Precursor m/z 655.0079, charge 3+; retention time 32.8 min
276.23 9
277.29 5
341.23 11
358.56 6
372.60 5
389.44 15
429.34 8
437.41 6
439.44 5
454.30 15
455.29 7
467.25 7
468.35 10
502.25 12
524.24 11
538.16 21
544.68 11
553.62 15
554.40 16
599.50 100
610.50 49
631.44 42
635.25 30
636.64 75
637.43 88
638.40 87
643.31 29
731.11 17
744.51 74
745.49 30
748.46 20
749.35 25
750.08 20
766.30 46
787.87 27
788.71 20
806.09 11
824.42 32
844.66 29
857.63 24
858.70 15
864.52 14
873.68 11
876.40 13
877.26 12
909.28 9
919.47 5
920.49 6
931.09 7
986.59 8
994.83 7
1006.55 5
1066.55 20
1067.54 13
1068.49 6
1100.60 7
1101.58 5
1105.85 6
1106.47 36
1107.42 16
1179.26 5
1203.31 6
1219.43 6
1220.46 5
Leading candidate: SFMTADLPNELIELLEK
Reliability: about even
Also possible: AFM[Oxidation]TADLPNELIELLEK - less likely
The evidence is split between these peptides.
Precursor neutral mass: 1962.002 Da
Annotation, taking the likeliest candidate: 599.50 is y10(2+), 744.51 is y6, 610.50 is b11(2+), 766.30 is b7, 631.44 is y5, 1106.47 is b10, 635.25 is b6-H2O, 745.49 is y6 isotope, 844.66 is b15(2+), 787.87 is b14(2+), 749.35 is y13(2+) or b7-NH3, 857.63 is y7, 538.16 is b5, 1107.42 is b10 isotope, 389.44 is y3, 553.62 is b10(2+), 858.70 is y7 isotope, 502.25 is y4, 909.28 is b16(2+), 276.23 is y2, 429.34 is y7(2+), 986.59 is y8, 467.25 is b4, 1100.60 is y9, 1219.43 is b11, 1101.58 is y9 isotope, 1220.46 is b11 isotope

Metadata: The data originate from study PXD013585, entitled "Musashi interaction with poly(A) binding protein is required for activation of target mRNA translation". Sample organism: Xenopus laevis. Proteins were proteolysed with trypsin. Analysis was carried out on LTQ Orbitrap Velos. MS2 resolution: low (0.5 m/z tolerance).